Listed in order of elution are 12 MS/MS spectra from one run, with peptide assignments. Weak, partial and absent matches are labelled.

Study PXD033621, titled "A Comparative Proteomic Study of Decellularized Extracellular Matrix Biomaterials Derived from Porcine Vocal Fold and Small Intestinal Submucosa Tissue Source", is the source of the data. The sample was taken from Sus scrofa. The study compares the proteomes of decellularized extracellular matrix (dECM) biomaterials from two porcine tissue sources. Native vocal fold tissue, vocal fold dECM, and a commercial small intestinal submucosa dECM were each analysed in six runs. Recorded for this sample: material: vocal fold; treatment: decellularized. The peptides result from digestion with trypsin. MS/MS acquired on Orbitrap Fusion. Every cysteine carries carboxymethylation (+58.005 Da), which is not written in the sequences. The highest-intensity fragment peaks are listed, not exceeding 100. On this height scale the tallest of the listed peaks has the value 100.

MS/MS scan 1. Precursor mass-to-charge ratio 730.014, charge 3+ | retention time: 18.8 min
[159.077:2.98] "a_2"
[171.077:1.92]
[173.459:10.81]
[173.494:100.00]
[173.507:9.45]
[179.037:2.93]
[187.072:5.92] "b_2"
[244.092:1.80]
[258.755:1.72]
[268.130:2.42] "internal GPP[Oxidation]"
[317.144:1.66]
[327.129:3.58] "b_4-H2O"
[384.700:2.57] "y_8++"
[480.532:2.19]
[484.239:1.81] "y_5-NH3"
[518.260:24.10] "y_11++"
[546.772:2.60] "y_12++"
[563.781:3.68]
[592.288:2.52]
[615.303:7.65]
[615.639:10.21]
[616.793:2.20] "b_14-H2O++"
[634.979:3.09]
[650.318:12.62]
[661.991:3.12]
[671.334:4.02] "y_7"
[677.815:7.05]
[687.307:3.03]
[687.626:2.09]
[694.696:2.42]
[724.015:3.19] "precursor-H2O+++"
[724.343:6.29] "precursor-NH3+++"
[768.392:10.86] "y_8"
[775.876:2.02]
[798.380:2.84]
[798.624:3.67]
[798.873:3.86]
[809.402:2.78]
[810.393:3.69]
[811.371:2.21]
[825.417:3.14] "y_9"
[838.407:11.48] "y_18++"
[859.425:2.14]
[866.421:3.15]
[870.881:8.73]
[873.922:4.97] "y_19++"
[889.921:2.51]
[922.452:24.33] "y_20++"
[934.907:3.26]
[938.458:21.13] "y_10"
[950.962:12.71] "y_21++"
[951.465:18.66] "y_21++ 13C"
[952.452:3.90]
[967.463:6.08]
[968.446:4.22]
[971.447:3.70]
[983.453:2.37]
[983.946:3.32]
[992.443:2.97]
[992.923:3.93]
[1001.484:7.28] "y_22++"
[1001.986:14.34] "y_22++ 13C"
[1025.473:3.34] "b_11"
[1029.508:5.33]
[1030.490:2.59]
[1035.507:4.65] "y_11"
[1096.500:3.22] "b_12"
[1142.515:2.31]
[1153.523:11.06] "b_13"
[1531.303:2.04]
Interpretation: GETGPAGRP[Oxidation]GEAGPP[Oxidation]GPP[Oxidation]GPAGEK (weak, 40%)

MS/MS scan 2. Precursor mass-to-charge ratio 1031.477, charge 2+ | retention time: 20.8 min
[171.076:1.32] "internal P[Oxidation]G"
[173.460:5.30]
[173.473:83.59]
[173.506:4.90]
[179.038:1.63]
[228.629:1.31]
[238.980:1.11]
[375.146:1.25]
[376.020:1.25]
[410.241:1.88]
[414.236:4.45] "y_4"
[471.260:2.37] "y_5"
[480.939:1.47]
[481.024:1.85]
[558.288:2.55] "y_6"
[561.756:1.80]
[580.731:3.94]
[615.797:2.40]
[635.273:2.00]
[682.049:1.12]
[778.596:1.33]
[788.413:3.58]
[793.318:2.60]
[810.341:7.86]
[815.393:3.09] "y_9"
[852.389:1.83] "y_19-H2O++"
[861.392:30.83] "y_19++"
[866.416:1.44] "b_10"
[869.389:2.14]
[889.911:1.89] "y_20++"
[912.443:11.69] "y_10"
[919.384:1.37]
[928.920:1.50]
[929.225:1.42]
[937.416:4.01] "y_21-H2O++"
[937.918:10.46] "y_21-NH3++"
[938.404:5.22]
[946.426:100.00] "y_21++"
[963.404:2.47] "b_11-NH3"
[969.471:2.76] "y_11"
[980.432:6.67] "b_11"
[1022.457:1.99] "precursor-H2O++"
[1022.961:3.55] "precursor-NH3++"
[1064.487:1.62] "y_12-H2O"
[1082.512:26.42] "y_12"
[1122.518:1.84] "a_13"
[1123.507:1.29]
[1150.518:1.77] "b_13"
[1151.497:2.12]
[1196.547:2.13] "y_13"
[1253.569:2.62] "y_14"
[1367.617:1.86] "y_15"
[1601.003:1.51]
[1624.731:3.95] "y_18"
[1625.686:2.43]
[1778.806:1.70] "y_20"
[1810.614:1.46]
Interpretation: GLP[Oxidation]GPP[Oxidation]GSNGNP[Oxidation]GPP[Oxidation]GSSGPP[Oxidation]GK (moderate, 70%)

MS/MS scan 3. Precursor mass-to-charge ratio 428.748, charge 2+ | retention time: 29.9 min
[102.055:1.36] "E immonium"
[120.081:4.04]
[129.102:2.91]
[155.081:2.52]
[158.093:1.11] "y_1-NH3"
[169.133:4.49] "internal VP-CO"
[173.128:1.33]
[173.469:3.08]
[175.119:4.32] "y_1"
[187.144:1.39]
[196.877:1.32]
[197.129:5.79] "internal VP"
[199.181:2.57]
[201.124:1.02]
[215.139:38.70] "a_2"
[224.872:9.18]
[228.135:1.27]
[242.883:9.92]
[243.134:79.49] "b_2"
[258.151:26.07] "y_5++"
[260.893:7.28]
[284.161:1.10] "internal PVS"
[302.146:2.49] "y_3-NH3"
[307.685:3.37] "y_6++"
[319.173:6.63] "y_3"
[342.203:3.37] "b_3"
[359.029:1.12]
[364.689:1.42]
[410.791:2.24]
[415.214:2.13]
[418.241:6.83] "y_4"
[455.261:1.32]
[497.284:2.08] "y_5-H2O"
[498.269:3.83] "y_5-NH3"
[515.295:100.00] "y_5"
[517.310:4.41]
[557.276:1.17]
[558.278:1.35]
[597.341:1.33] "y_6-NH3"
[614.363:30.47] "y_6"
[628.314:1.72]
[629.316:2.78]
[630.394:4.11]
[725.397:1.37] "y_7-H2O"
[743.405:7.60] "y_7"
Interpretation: IEVPVSGR (very strong, 99%)

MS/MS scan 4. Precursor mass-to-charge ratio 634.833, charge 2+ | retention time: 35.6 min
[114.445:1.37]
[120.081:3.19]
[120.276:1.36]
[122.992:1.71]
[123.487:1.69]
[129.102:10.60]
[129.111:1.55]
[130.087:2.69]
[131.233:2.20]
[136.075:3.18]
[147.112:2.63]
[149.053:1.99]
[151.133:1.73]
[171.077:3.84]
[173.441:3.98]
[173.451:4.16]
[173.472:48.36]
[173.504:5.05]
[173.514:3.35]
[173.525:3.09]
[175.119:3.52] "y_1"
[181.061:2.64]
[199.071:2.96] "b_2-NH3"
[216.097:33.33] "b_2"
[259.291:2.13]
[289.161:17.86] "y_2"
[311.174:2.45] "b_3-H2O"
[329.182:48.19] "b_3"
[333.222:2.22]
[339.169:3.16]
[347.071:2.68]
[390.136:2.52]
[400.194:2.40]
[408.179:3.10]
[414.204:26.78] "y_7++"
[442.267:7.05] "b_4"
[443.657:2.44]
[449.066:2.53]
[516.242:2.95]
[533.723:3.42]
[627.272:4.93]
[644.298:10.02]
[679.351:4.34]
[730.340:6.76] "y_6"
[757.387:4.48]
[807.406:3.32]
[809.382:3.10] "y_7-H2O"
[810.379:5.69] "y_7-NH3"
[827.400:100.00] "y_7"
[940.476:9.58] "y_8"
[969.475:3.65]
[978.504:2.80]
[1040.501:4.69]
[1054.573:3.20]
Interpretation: SQLLPPTQN[Deamidated]NR (strong, 95%)

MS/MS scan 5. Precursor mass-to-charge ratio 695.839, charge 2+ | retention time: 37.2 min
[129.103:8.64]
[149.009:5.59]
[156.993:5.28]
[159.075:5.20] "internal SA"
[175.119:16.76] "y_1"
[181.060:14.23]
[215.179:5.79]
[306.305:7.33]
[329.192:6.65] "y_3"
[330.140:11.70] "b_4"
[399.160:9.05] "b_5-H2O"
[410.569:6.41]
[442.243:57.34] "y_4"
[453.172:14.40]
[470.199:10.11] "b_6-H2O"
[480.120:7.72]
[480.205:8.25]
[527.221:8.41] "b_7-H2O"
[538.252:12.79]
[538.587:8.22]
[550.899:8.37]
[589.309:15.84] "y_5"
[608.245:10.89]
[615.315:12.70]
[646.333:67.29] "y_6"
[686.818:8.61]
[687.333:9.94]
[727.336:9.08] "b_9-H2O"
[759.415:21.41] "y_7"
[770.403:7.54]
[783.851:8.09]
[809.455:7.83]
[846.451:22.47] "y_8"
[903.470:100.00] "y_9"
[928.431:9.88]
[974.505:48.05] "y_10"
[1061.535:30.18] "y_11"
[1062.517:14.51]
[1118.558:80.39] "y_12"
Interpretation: GSQGSAGSIGFP[Oxidation]GPR (moderate, 75%)

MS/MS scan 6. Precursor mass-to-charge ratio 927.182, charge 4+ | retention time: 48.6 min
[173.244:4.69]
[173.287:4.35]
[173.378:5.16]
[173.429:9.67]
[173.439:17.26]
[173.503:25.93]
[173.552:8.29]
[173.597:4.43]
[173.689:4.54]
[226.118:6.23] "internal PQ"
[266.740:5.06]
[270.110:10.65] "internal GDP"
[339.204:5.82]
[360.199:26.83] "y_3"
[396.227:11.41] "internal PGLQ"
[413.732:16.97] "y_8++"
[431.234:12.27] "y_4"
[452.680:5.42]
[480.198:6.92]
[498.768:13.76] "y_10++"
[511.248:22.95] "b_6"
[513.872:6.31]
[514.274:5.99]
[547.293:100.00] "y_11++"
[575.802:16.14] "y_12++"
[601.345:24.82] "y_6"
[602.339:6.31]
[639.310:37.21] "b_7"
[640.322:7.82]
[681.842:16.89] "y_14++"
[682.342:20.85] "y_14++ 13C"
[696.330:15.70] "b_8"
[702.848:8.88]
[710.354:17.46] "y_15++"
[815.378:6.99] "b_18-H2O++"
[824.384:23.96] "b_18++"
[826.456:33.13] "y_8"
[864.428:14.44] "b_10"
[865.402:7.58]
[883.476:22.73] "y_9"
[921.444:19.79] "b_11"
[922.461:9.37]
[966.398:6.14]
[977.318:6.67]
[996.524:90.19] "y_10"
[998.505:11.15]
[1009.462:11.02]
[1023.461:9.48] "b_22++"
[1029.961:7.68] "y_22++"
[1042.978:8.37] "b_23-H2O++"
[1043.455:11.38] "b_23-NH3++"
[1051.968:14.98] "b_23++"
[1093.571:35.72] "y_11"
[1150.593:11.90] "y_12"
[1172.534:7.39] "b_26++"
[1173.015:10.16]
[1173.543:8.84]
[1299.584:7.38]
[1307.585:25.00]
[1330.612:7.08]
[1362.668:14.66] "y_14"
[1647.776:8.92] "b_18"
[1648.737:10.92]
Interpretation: AGDPGLQGPAGP[Oxidation]P[Oxidation]GEKGEPGEDGPSGPDGPP[Oxidation]GPQGLAGQR (very weak, 25%); or AGDPGLQGPAGPP[Oxidation]GEKGEP[Oxidation]GEDGPSGPDGPP[Oxidation]GPQGLAGQR (very weak, 10%)

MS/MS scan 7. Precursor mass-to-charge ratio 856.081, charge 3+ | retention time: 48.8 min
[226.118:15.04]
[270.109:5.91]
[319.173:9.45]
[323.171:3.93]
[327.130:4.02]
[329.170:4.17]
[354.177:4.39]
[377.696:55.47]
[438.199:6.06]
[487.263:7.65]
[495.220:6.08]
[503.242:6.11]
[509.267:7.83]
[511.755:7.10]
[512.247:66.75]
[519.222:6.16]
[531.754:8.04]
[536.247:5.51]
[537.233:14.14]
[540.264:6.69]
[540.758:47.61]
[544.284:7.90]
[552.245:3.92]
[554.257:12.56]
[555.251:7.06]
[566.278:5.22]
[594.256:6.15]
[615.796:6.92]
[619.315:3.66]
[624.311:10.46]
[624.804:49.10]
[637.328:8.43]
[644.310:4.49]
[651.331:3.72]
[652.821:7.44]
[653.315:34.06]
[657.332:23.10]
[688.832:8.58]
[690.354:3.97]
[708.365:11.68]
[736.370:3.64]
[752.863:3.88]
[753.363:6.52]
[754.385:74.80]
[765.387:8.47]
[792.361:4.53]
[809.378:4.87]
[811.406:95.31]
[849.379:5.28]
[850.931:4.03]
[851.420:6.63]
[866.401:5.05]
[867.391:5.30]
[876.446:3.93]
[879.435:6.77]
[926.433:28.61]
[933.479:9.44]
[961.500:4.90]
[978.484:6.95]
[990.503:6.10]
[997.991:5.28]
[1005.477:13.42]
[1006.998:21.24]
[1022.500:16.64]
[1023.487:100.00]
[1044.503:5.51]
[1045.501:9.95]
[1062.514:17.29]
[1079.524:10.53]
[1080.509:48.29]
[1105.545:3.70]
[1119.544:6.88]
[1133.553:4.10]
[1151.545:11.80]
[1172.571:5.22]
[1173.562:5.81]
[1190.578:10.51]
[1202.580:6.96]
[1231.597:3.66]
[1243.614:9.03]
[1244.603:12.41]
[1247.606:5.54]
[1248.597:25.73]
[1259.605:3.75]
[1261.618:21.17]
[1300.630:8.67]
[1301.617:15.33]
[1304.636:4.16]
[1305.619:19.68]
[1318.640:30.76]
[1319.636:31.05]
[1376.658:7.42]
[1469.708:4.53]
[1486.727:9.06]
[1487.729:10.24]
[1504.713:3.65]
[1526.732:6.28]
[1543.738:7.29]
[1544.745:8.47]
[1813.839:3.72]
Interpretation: unassigned

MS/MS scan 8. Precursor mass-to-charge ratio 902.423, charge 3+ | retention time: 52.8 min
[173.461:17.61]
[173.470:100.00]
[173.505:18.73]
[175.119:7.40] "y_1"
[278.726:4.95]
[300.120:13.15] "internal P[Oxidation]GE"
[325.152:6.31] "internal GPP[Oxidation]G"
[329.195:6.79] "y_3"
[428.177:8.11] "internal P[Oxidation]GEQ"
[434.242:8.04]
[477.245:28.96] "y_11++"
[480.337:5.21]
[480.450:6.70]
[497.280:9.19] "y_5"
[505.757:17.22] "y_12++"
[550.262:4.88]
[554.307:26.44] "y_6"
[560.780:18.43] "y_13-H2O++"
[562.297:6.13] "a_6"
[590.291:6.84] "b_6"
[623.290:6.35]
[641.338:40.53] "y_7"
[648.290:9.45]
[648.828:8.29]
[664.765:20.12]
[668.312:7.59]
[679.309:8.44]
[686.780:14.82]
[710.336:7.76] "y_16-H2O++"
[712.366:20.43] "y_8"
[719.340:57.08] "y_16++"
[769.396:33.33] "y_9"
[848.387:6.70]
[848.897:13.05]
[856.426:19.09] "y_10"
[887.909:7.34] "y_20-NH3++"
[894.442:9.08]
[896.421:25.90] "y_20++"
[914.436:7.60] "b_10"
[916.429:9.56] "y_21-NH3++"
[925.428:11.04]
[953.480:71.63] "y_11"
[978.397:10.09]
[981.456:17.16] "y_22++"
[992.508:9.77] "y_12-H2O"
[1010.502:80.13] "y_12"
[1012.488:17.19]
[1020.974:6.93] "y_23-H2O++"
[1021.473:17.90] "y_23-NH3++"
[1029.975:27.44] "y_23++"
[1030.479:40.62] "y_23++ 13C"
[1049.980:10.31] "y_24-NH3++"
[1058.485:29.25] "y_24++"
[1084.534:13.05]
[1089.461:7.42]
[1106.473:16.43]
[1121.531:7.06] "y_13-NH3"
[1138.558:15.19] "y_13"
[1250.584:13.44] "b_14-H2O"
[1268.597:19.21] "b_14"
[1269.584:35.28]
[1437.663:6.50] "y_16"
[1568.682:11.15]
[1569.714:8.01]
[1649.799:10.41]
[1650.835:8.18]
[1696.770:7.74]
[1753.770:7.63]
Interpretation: GFSGLQGPP[Oxidation]GPP[Oxidation]GSP[Oxidation]GEQGPSGASGPAGPR (moderate, 70%)

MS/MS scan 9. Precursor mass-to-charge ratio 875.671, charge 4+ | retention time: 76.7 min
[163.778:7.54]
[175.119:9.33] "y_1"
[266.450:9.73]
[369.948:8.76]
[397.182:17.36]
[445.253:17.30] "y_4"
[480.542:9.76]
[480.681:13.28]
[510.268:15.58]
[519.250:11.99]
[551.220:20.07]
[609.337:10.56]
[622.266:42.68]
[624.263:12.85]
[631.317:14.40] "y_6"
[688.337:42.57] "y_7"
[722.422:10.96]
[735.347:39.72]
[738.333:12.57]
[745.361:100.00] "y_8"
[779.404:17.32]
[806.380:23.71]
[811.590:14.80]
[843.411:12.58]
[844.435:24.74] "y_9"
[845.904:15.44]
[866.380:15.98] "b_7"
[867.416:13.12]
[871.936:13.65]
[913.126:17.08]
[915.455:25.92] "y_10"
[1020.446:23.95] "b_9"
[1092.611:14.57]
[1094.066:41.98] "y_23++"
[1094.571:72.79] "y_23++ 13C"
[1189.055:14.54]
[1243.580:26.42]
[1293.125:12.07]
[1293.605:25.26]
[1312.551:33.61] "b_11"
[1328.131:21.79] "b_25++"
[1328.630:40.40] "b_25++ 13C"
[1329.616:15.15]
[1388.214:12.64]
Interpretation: KCFSIDNPGYEPEVVAVHPGGETVAVGGADGNVR at M+1 (strong, 90%)

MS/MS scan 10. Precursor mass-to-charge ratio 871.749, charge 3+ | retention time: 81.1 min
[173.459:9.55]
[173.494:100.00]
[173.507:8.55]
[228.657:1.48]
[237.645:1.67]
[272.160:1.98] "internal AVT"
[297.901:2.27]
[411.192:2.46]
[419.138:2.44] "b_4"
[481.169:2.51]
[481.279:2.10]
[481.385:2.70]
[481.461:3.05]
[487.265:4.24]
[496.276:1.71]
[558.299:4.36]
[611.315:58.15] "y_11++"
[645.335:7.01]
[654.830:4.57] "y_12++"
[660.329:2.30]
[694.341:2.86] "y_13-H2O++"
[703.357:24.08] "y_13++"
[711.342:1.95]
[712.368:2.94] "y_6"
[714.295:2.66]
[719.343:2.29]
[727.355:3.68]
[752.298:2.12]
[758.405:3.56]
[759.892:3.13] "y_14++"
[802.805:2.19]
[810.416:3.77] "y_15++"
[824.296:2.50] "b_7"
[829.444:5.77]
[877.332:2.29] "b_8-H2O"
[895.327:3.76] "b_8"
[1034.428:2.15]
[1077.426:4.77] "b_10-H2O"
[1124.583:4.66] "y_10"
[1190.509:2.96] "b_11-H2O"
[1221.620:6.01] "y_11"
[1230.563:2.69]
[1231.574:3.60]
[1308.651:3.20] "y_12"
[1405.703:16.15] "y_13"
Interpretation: STDDFEEAVTIPSPPTDVHASEIR (strong, 90%)

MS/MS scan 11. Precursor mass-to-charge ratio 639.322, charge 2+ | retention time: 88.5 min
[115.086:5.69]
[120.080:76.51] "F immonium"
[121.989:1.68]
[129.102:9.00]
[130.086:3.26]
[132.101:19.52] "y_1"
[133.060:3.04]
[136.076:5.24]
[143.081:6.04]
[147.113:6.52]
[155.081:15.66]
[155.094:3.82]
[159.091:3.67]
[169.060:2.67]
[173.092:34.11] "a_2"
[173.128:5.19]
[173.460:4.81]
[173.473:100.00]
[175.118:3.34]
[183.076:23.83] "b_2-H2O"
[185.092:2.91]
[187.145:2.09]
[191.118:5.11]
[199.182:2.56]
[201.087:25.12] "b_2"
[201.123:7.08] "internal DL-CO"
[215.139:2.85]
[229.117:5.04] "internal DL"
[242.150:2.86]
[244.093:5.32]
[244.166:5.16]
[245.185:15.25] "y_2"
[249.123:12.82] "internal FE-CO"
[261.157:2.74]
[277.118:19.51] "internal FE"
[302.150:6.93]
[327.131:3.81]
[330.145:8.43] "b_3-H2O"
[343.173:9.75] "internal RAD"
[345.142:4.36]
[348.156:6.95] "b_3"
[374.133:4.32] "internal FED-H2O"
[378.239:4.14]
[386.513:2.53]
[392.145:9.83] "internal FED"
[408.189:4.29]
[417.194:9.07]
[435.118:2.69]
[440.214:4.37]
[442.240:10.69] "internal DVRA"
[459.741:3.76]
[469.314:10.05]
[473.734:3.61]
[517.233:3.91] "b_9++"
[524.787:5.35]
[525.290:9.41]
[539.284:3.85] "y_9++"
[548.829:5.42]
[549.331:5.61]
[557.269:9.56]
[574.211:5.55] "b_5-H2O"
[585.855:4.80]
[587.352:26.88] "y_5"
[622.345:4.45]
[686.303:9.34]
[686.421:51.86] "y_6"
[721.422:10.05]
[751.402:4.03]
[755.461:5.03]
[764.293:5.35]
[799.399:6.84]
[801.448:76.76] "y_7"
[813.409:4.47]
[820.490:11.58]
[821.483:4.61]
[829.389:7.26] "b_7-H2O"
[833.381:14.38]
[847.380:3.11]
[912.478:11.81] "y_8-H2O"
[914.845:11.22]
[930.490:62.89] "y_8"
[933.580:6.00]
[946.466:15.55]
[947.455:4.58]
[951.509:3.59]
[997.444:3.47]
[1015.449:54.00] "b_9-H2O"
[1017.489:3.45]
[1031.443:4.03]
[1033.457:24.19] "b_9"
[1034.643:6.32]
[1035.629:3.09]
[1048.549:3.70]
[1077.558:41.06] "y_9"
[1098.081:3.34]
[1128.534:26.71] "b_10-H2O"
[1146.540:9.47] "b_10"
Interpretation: EAFEDVRADLL (very strong, 99%)

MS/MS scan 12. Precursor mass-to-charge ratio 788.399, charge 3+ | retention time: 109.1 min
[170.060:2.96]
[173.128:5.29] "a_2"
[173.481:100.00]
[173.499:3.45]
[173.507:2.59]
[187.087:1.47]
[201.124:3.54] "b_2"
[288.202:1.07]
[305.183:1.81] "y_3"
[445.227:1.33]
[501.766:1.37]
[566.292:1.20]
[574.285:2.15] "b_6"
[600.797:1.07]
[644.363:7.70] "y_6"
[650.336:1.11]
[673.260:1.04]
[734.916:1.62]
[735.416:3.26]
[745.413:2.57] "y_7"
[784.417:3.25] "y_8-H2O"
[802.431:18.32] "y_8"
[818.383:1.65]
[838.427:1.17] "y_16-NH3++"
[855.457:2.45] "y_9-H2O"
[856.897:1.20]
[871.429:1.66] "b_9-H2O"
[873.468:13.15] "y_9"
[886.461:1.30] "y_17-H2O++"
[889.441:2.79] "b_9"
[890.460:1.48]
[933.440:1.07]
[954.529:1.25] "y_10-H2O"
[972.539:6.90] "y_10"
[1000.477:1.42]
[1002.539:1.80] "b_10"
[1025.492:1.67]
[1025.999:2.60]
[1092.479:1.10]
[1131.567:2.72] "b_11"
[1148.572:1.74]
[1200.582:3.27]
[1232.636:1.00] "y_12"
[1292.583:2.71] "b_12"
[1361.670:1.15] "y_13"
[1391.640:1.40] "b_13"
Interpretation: TVTTGNPFALECVVAGTPELSAK (very strong, 99%)